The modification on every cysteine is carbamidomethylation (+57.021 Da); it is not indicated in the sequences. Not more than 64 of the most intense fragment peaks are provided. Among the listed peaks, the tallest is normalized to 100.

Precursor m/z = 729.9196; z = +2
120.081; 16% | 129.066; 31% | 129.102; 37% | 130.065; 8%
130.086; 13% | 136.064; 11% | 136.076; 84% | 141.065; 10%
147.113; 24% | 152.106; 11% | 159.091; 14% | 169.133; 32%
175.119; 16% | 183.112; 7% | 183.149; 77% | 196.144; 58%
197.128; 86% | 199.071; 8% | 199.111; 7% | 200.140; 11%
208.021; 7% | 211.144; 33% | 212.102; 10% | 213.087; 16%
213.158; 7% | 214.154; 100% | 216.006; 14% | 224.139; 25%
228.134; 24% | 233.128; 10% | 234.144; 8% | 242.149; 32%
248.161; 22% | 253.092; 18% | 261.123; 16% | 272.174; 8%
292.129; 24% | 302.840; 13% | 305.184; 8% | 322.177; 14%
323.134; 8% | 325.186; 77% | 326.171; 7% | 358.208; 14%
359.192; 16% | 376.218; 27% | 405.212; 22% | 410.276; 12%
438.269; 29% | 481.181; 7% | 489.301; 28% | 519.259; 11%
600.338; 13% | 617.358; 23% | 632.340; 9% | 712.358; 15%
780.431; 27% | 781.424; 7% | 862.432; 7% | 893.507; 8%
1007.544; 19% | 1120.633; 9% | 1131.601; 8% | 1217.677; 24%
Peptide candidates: {"QLPLNLYQIQTK": "near certain, 99%"}
Modified residues: none
Chemical formula: C67H111N17O19
Monoisotopic mass: 1457.8242 Da
Bonds covered: 10 of 11
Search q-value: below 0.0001
From protein: Proline--tRNA ligase (proS, B4F249)
Protein positions: 127-138
Neutral mass: 1457.825 Da
Marked peaks: {"y1": 147.113, "y2": 248.161, "y3": 376.218, "y4": 489.301, "y5": 617.358, "y6": 780.431, "y7": 893.507, "y8": 1007.544, "y9": 1120.633, "y10": 1217.677, "b2": 242.149, "y1-H2O": 129.102, "y1-NH3": 130.086, "y3-H2O": 358.208, "y3-NH3": 359.192, "y5-NH3": 600.338, "b2-H2O": 224.139, "b3-NH3": 322.177, "a2": 214.154, "int. PLN": 325.186, "int. LYQ": 405.212, "int. LPLN": 438.269, "imm(Y)": 136.076}

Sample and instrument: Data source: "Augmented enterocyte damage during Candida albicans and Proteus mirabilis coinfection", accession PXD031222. Species in the dataset: Candida albicans and Proteus mirabilis HI4320. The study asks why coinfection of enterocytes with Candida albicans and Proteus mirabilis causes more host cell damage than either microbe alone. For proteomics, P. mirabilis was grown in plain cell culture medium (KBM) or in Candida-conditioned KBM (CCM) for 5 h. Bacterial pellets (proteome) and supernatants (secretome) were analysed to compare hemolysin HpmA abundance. Recorded for this sample: strain: HI4320; medium: KBM cell culture medium; treatment: none (unconditioned medium); time: 5 h. Proteins were digested with trypsin. MS instrument: Q Exactive HF.